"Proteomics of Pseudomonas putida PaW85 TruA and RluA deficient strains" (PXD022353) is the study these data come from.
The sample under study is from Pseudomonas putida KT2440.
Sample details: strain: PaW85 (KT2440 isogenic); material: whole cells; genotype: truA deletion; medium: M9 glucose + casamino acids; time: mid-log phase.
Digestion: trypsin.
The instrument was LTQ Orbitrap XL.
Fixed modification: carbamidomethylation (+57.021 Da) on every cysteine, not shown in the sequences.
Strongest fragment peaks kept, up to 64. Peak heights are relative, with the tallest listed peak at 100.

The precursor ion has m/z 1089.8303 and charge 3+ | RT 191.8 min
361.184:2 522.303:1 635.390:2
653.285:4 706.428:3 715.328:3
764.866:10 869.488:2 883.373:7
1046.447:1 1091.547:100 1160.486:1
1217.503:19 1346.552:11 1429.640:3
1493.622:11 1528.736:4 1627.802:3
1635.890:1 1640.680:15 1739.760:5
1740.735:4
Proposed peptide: VATHILAYEDDSNVVFFEGNYTEYEADR - 99%
Theoretical neutral mass: 3266.4680 Da
Mass error: +0.3 ppm
Share of listed intensity explained: 50%
Backbone bonds with an ion: 15 of 27
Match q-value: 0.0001
From protein: Energy-dependent translational throttle protein EttA (ettA, Q88Q24)
Location: 507-534
Species: Pseudomonas putida
Neutral mass: 3266.469 Da
Fragment assignments: [(1217.50, "y10"), (1640.68, "y13"), (1493.62, "y12"), (1346.55, "y11"), (764.87, "b14++"), (883.37, "y7"), (1739.76, "y14"), (1528.74, "b14"), (653.29, "y5"), (1627.80, "b15"), (706.43, "b7"), (715.33, "b13++"), (1429.64, "b13"), (635.39, "b6"), (869.49, "b8"), (361.18, "y3"), (1160.49, "y9"), (522.30, "b5"), (1046.45, "y8")]